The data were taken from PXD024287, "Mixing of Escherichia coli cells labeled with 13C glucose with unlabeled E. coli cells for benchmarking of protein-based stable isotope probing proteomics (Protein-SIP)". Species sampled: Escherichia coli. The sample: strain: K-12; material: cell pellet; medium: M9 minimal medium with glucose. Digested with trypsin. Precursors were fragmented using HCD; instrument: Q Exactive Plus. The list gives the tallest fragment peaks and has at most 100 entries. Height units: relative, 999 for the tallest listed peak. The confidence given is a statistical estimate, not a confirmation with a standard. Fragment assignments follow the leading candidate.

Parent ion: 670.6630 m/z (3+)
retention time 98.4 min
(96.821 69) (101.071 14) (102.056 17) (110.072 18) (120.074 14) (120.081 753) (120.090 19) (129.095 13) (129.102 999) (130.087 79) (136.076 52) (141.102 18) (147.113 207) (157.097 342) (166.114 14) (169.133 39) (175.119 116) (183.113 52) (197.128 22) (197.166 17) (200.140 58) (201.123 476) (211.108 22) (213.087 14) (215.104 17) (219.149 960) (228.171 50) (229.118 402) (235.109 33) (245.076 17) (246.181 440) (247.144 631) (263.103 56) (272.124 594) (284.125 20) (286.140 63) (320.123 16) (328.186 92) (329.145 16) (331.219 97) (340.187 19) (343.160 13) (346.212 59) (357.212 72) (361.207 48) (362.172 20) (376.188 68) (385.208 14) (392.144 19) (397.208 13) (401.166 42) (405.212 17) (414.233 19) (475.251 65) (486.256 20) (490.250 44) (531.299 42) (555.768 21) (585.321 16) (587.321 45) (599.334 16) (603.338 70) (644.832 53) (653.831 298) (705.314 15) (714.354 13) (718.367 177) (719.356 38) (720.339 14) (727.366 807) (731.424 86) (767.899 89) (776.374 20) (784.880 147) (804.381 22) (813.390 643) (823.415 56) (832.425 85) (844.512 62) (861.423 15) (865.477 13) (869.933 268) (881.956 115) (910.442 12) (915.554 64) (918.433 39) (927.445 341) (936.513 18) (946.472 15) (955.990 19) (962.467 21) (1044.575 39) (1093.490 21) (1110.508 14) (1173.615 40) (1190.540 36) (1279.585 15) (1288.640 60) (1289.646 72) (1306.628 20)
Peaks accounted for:
mz,ion
129.10,a2
727.37,y12^2+
120.08,F immonium
813.39,y14^2+
272.12,b3
201.12,DL-CO internal
229.12,DL internal
157.10,b2
927.45,y16^2+
653.83,y11^2+
869.93,y15^2+
718.37,y12-H2O^2+
784.88,y13^2+
175.12,y1
331.22,y2
328.19,VDL internal
1289.65,y11-H2O isotope
357.21,a4
286.14,DLG internal
1288.64,y11-H2O
263.10,DF internal
644.83,y11-H2O^2+
490.25,y8^2+
401.17,DLGD internal
531.30,y4
918.43,b17^2+
169.13,PV-CO internal
235.11,DF-CO internal
197.13,PV internal
804.38,y14-H2O^2+
555.77,y9^2+
962.47,y8-NH3
215.10,VD internal
102.06,E immonium
320.12,GDF internal
861.42,y7-NH3
166.11,y2^2+
385.21,b4
714.35,y6-NH3
Proposed peptide: GVDLGDFPVMTFAEAERR
Match confidence: confident, 99%
Close rivals: none found
Modifications: none; Formula: C88H136N24O28S; Calculated monoisotopic mass: 2008.9677 Da; Precursor mass error: -0.2 ppm; Explained intensity: 63%; Backbone bonds with an ion: 11 of 17; From protein: Aspartate--tRNA ligase (aspS, Q8XCI7); Protein's organism: Escherichia coli
Likely co-fragmented peptide: VFVEVFDEEALKLEDVK (3+), giving y1 147.11, y2 246.18, b2 247.14, b3 346.21, y3 361.21, b4 475.25, y5 603.34, y6 731.42, y7 844.51, y8 915.55